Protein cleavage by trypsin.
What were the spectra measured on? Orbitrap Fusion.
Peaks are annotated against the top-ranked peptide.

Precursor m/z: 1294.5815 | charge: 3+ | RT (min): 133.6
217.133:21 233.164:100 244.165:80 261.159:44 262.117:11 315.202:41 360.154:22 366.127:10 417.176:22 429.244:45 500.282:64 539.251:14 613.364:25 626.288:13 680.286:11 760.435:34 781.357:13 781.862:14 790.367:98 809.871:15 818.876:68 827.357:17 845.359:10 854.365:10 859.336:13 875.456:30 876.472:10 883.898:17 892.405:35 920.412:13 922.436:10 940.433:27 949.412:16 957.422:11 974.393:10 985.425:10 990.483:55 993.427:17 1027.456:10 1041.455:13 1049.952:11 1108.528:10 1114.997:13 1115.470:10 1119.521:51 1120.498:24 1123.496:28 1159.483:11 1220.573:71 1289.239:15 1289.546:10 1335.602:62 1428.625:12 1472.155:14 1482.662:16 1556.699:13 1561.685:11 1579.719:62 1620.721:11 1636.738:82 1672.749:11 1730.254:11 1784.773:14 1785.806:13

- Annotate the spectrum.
  233.164 [a2], 790.367 [y14++], 1636.738 [y15], 244.165 [y2], 1220.573 [y11], 818.876 [y15++], 500.282 [y5], 1579.719 [y14], 1335.602 [y12], 990.483 [y9], 1119.521 [y10], 429.244 [y4], 261.159 [b2], 315.202 [y3], 892.405 [y16++], 760.435 [y7], 875.456 [y8], 1123.496 [b21++], 940.433 [b9], 613.364 [y6], 360.154 [PFD internal], 417.176 [GPFD internal], 827.357 [b8], 883.898 [b17-H2O++], 1482.662 [y13], 809.871 [y15-H2O++], 1784.773 [b17], 781.862 [y14-NH3++], 539.251 [b4], 1041.455 [b20-NH3++], 781.357 [y14-H2O++], 1556.699 [y29++], 626.288 [b5], 1114.997 [b21-NH3++], 1049.952 [b20++], 262.117 [NF internal], 957.422 [b18++], 922.436 [b9-H2O], 1027.456 [b10], 1108.528 [b11-H2O], 366.127 [YDS internal]

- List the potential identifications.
  FIYDSGSGLSVKADDNDEANFGPFDTEDDFLANAPK
Probability: 99%
Other candidates: none

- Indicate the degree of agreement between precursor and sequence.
  Computed m/z 1294.5815, giving 0.0 ppm error.

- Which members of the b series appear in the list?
  b2, b4, b5, b8, b9, b10, b17, b18, b20 and b21.

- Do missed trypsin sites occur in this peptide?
  Yes; the enzyme missed 1, after K12.

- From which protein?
  Glucan-binding YG repeat protein (ABID13_002364, A0ABV2FXG7, Enterocloster citroniae), residues 366 to 401.